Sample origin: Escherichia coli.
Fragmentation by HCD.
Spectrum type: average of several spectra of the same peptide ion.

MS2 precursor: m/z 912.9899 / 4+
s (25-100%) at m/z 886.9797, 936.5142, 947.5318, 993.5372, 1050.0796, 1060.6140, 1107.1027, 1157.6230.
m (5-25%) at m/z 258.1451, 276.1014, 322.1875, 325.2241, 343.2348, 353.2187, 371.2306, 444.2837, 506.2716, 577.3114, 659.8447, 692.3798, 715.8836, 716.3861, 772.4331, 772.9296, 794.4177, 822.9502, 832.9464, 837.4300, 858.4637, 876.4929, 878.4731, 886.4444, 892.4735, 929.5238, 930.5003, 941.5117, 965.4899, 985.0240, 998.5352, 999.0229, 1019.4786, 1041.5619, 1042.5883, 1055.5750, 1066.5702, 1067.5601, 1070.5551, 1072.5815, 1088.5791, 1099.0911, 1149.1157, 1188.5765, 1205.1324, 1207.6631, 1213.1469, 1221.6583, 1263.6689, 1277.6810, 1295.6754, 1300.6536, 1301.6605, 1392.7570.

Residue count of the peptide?
Its length is 33 residues.

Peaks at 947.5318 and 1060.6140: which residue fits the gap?
The spacing comes out at 113.0822. That corresponds to leucine or isoleucine (L/I), residue mass 113.0841.

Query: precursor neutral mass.
Subtract 1.00728 from the m/z and multiply the result by 4: 3647.930 Da.

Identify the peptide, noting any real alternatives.
VGTLPSHLAALM[Oxidation]QTNINVQTLLTEAILTENRDR - 99%

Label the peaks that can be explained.
715.8836 = y12^2, 772.4331 = y13^2, 822.9502 = y14^2, 886.9797 = y15^2, 936.5142 = y16^2, 993.5372 = y17^2, 1050.0796 = y18^2, 1107.1027 = y19^2, 1157.6230 = y20^2, 1221.6583 = y21^2, 258.1451 = b3, 371.2306 = b4, 692.3798 = b7, 876.4929 = b9, 947.5318 = b10, 1060.6140 = b11, 1207.6631 = b12, 886.4444 = y7-NH3, 998.5352 = y8-H2O, 1070.5551 = y9-NH3, 1300.6536 = y11-NH3, 878.4731 = y15-NH3^2, 985.0240 = y17-NH3^2, 1041.5619 = y18-NH3^2, 1149.1157 = y20-NH3^2, 1213.1469 = y21-NH3^2, 353.2187 = b4-H2O, 929.5238 = b10-H2O, 659.8447 = b13-NH3^2, 343.2348 = a4, 276.1014 = M[Oxidation]Q internal, 322.1875 = HLA internal, 506.2716 = PSHLA internal, 577.3114 = PSHLAA internal, 716.3861 = y12^2 13C, 772.9296 = y13^2 13C